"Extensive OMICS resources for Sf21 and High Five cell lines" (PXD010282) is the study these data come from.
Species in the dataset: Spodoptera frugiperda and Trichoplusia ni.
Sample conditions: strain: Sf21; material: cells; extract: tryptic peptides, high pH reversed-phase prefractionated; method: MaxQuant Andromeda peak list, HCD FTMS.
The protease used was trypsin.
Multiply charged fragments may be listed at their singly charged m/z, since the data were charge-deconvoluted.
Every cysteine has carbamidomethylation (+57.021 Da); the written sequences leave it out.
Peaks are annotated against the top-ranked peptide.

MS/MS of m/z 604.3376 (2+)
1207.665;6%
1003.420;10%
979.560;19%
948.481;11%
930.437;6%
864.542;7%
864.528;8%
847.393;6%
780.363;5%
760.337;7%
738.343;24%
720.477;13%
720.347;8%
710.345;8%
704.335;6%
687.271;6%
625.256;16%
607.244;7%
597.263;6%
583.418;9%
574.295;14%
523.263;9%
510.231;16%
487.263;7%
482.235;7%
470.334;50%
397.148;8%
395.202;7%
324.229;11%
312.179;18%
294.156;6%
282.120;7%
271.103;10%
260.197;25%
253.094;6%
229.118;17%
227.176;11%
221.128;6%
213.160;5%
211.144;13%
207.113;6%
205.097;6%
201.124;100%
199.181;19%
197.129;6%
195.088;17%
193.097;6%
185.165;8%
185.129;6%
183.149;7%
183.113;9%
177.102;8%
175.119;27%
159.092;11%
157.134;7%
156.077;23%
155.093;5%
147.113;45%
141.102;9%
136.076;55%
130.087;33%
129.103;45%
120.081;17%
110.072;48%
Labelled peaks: y1 +K at 147.113, y2 +L at 260.197, y4 +PL at 470.334, y5 +L at 583.418, y6 +H at 720.477, y8 +GS at 864.528, y9 +D at 979.560, b2 +DL at 229.118, b6 at 625.256, b7 +L at 738.343, b9 +PL at 948.481, y1-H2O at 129.103, y1-NH3 at 130.087, b6-H2O at 607.244, a2 at 201.124, a6 at 597.263, a7 at 710.345, parent at 1207.665, int LP-CO at 183.149, int LL-CO at 199.181, int LP at 211.144, int LL at 227.176, int GSH at 282.120, int LPL at 324.229, int GSHL at 395.202, int DGSH at 397.148, imm H at 110.072
Best hit: DLDGSHLPLLK (prob. 99%)
Calculated mass: 1206.6608 Da
Precursor mass error: -0.2 ppm
Matched intensity: 59%
Bonds covered: 7 of 10